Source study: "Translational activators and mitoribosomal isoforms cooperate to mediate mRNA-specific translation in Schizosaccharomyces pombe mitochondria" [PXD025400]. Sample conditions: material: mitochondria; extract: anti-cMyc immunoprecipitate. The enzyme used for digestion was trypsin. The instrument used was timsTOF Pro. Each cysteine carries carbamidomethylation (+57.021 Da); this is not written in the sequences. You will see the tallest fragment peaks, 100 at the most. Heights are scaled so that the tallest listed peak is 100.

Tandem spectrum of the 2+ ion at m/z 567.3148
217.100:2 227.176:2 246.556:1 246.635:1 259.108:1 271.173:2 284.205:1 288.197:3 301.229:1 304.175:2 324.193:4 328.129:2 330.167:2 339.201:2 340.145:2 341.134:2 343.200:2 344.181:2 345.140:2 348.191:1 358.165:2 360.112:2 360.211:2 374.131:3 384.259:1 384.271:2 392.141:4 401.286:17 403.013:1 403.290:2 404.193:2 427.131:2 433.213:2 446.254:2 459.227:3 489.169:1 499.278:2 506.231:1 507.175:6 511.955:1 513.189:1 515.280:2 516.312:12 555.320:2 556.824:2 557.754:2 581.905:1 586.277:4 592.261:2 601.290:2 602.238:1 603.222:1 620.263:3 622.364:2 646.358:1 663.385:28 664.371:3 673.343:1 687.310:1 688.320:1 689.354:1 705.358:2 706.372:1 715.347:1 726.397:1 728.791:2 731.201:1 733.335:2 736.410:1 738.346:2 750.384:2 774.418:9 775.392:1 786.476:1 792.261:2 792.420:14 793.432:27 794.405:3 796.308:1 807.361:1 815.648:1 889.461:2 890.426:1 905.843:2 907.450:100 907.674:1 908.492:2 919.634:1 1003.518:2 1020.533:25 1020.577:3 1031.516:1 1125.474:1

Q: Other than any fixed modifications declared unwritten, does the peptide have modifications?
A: No.

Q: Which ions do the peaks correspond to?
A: 288.20 (y2); 401.29 (y3); 516.31 (y4); 663.39 (y5); 792.42 (y6); 907.45 (y7); 1020.53 (y8); 227.18 (b2); 733.34 (b6); 271.17 (y2-17); 384.26 (y3-17); 499.28 (y4-17); 646.36 (y5-17); 774.42 (y6-18); 775.39 (y6-17); 890.43 (y7-17); 1003.52 (y8-17); 324.19 (b3-18); 374.13 (internal DEF-18); 392.14 (internal DEF)

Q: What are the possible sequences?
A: LLDEFDLIR
ID confidence: very high

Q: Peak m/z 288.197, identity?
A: Identity of m/z 288.197: y2 - the last 2 residues (IR), charge 1+.

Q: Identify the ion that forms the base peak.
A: Peak at m/z 907.450, assigned y7: the last 7 residues (DEFDLIR), charge 1+.

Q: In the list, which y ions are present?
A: y2, y3, y4, y5, y6, y7 and y8.